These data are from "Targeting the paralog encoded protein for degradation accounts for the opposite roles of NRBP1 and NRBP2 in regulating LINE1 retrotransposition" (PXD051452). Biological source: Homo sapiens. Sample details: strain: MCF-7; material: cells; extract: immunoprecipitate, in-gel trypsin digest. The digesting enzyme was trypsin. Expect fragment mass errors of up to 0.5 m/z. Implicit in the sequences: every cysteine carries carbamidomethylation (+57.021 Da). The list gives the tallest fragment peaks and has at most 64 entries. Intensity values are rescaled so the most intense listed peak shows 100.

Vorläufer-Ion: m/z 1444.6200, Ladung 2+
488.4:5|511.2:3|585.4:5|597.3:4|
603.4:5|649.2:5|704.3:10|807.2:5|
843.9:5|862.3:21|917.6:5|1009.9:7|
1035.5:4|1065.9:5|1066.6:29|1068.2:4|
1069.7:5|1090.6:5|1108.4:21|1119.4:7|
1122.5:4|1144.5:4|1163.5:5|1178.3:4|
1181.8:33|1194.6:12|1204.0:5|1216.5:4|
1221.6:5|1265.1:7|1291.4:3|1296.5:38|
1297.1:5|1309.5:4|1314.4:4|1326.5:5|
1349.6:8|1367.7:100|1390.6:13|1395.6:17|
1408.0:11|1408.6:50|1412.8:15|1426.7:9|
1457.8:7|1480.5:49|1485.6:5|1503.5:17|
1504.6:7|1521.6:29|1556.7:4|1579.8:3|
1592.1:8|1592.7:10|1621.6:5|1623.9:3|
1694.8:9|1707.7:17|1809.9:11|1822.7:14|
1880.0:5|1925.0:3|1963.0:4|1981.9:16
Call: M[+15.9949]VICEEEGDDDVIADDGFGTTDIDLK
Certainty: 99%
Mods: oxidation on M1; Chemical formula: C119H186N28O51S2; Theoretical neutral mass: 2887.2263 Da; Mass error: -0.3 ppm; Intensity explained: 72%; Bond coverage: 16 of 25; Organism: Homo sapiens; Observed mass: 2887.225 Da
Marked peaks: 488.4 = y4, 585.4 = y5-H2O, 603.4 = y5, 649.2 = b5, 704.3 = y6, 862.3 = y8, 1066.6 = y10, 1163.5 = y11-H2O, 1181.8 = y11, 1194.6 = b10, 1265.1 = y23 2+, 1291.4 = b11-H2O, 1296.5 = y12, 1309.5 = b11, 1349.6 = y13-H2O, 1367.7 = y13, 1390.6 = b12-H2O, 1408.6 = b12, 1480.5 = y14, 1503.5 = b13-H2O, 1504.6 = b13-H2O isotope, 1521.6 = b13, 1579.8 = y15, 1592.7 = b14, 1694.8 = y16, 1707.7 = b15, 1809.9 = y17, 1822.7 = b16, 1925.0 = y18, 1981.9 = y19